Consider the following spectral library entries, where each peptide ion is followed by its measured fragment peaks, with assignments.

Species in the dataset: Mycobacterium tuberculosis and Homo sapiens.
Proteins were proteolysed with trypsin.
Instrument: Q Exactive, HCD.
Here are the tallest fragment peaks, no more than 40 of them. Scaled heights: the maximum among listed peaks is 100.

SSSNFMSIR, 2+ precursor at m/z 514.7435
101.071	13	?
102.055	29	?
104.053	11	imm M
110.071	30	?
112.087	9	imm R-NH3
115.086	10	?
116.071	11	?
120.081	100	imm F
129.066	25	?
129.102	63	?
130.065	9	?
130.086	14	?
136.075	90	?
143.117	14	?
147.076	40	a2
147.112	18	?
157.060	30	b2-H2O
158.092	20	y1-NH3
159.091	25	?
171.113	11	?
173.128	28	int. SI-CO
174.087	10	int. SN-CO
175.071	23	b2
175.118	79	y1
183.112	9	int. SI-H2O
201.123	17	int. SI
202.082	23	int. SN
244.092	9	b3-H2O
258.144	11	?
271.175	11	y2-NH3
277.115	10	?
288.201	11	y2
304.129	10	?
349.150	9	int. SNF
375.234	48	y3
506.275	49	y4
653.341	47	y5
767.384	26	y6
837.395	9	y7-NH3
854.416	39	y7
Estimated probability: 99%

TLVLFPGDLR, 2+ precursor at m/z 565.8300
101.071	12	?
102.055	7	?
104.053	7	?
110.071	13	?
116.070	4	?
120.081	42	imm F
129.102	22	?
130.086	7	?
136.075	14	?
143.117	11	?
147.112	9	?
157.133	5	?
158.092	5	y1-NH3
159.112	7	?
171.112	4	?
173.127	5	?
175.118	26	y1
183.148	6	?
185.164	15	int. LV-CO
187.108	10	?
187.144	100	a2
197.128	4	b2-H2O
199.180	5	?
201.122	6	?
211.143	4	?
213.159	11	int. LV
215.138	81	b2
233.164	5	?
270.108	8	int. PGD
271.175	5	y2-NH3
279.154	6	y5(2+)
288.202	73	y2
314.206	18	b3
497.270	4	?
540.277	11	y5-NH3
557.303	41	y5
704.371	31	y6
740.367	5	?
817.454	37	y7
916.523	29	y8
Estimated probability: 99%